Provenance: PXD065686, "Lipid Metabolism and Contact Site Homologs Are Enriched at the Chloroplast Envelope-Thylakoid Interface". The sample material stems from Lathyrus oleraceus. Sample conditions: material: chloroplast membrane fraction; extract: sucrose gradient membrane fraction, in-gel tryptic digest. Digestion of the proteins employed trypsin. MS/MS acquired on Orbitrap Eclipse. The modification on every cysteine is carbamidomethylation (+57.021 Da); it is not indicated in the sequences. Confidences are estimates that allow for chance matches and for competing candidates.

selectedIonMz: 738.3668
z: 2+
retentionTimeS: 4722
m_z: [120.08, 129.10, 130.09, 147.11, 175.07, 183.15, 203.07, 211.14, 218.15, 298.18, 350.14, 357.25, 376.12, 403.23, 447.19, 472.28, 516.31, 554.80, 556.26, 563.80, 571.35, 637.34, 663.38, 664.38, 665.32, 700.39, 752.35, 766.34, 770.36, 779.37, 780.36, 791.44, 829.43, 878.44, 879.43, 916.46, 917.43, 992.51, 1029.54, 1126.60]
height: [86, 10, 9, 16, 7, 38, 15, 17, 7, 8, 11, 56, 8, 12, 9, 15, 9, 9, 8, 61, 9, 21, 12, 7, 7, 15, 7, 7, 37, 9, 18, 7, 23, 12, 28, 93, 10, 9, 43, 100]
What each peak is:
- y10+, 1126.60
- y8+, 916.46
- F immonium, 120.08
- y10++, 563.80
- y3+, 357.25
- y9+, 1029.54
- internal PL-CO, 183.15
- y7+, 829.43
- y11++, 637.34
- internal PL, 211.14
- y1+, 147.11
- y4+, 472.28
- y6+, 700.39
- b2+, 203.07
- b3+, 350.14
- y1-H2O+, 129.10
- b4+, 447.19
- y5+, 571.35
- y10-H2O++, 554.80
- y1-NH3+, 130.09
- internal PLS, 298.18
- internal PLSEE, 556.26
- a2+, 175.07
Candidates, best first:
#1 SDFPLSEEVDPIK, high
Chemical formula: C66H102N14O24
Theoretical neutral mass: 1474.7191 Da
Bonds covered: 10 of 12
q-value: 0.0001
Protein match: Uncharacterized protein (KIW84_031725, A0A9D4XRE4)
Location: 92-104
Observed mass: 1474.719 Da
Stretches of unproven order: S1-D2, P11-I12
Further peaks fit a co-eluting peptide: LGEHNIDVLEGNEQFINAAK/3 at m/z 737.71, with y2+ 218.15, y4+ 403.23, y5+ 516.31, y6+ 663.38, b7+ 779.37, y7+ 791.44, b8+ 878.44